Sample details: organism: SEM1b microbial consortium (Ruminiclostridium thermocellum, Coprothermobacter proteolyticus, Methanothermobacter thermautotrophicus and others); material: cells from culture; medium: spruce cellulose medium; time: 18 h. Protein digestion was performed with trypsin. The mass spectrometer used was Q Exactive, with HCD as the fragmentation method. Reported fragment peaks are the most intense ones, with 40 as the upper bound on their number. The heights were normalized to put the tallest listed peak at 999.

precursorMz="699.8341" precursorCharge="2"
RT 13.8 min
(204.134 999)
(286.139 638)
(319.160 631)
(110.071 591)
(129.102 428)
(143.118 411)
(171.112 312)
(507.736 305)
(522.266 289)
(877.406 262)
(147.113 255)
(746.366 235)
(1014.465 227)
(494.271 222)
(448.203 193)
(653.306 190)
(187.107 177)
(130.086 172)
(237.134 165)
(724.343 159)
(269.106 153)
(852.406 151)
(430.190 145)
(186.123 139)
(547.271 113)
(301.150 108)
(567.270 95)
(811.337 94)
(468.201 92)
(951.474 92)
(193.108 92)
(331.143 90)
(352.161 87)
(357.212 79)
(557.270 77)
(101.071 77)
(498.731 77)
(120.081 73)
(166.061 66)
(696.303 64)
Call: GLDVHMAQVEN[+0.9840]GK, 99%
Mass error: -5.2 ppm; Matched intensity: 94%; Cleavages seen: 11 of 12; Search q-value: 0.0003; Neutral mass: 1397.654 Da
Explained peaks: Imm-Q = 101.071; Imm-H = 110.071; y1-18 = 129.102; y1-17 = 130.086; a2 = 143.118; y1 = 147.113; b2 = 171.112; y2-18 = 186.123; y2-17 = 187.107; y2 = 204.134; internal-VH = 237.134; internal-HM = 269.106; b3 = 286.139; y3-18 = 301.150; y3 = 319.160; internal-MAQ = 331.143; internal-DVH = 352.161; y4-18 = 430.190; y4 = 448.203; internal-HMAQ = 468.201; a5 = 494.271; y9-18^2 = 498.731; y9^2 = 507.736; b5 = 522.266; y5 = 547.271; y10^2 = 557.270; b6 = 653.306; b7 = 724.343; y7 = 746.366; b8 = 852.406; y8 = 877.406; b9 = 951.474; y9 = 1014.465